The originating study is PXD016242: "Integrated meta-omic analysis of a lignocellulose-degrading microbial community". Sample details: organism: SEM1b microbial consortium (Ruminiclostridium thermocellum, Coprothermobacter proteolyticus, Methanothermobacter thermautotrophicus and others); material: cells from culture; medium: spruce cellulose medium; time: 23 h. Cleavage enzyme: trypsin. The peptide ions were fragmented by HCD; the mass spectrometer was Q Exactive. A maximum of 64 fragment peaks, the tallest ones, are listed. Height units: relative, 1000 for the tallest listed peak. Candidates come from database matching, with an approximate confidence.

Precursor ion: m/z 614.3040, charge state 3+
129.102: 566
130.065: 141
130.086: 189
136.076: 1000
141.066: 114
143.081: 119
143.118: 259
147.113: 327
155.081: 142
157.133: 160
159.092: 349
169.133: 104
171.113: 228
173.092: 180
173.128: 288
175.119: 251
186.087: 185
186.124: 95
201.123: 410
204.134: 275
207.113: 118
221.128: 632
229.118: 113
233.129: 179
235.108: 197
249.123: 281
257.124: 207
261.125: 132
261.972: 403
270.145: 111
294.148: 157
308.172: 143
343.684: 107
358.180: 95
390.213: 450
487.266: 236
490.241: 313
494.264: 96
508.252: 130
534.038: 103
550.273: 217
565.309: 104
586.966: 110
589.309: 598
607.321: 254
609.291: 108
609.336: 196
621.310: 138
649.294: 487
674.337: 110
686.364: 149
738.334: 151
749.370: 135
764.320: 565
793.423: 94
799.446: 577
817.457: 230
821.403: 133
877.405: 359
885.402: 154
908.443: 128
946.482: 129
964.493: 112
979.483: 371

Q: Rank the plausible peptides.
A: EAGIHVPLM[Oxidation]IDGSDWGK, probability 99%

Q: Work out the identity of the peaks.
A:
y1-18	129.102
y1-17	130.086
y1	147.113
imm. W	159.092
a2	173.092
y2-18	186.124
y2	204.134
int. GIH	308.172
b7-18^2	343.684
int. PLM[Oxidation]	358.180
y3	390.213
b5-18	490.241
b5	508.252
b6-18	589.309
b6	607.321
y6	649.294
b7-18	686.364
y7	764.320
b8-18	799.446
b8	817.457
y8	877.405
b9-18	946.482
b9	964.493